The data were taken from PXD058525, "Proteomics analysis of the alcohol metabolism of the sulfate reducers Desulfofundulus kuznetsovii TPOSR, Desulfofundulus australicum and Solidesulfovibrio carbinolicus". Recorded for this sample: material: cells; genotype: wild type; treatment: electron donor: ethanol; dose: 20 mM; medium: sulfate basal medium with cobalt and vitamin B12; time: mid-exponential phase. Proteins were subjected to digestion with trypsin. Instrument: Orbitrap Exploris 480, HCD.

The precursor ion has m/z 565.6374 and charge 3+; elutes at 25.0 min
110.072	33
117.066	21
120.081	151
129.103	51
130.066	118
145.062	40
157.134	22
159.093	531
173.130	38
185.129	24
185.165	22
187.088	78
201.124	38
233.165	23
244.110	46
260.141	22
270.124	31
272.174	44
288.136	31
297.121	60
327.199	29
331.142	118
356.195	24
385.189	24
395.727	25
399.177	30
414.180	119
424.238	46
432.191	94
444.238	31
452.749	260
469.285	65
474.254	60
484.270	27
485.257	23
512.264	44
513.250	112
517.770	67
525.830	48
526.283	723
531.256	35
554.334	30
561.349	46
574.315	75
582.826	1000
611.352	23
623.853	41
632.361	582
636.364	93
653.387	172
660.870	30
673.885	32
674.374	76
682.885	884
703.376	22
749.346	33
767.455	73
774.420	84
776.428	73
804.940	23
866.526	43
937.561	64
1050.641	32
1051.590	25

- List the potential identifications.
  SGWTVIFGGHPGARPR (confidence 0.99)

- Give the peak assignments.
  272.17 is y2; 653.39 is y6; 327.20 is y6^2; 395.73 is y7^2; 424.24 is y8^2; 452.75 is y9^2; 526.28 is y10^2; 582.83 is y11^2; 632.36 is y12^2; 682.89 is y13^2; 145.06 is b2; 331.14 is b3; 432.19 is b4; 531.26 is b5; 636.36 is y6-NH3; 444.24 is y9-NH3^2; 517.77 is y10-NH3^2; 574.32 is y11-NH3^2; 623.85 is y12-NH3^2; 673.89 is y13-H2O^2; 674.37 is y13-NH3^2; 414.18 is b4-H2O; 513.25 is b5-H2O; 117.07 is a2; 173.13 is int TV-CO; 201.12 is int TV; 244.11 is int GW; 260.14 is int WT-CO; 270.12 is int WT-H2O; 288.14 is int WT; 399.18 is int FGGH; 110.07 is imm(H); 120.08 is imm(F); 159.09 is imm(W)
Likely also present: TKTDMTAFNQALAVGRPPNVK, 4+, precursor 565.56. Ions: 554.33 is y5; 767.46 is y7; 866.53 is y8; 937.56 is y9; 1050.64 is y10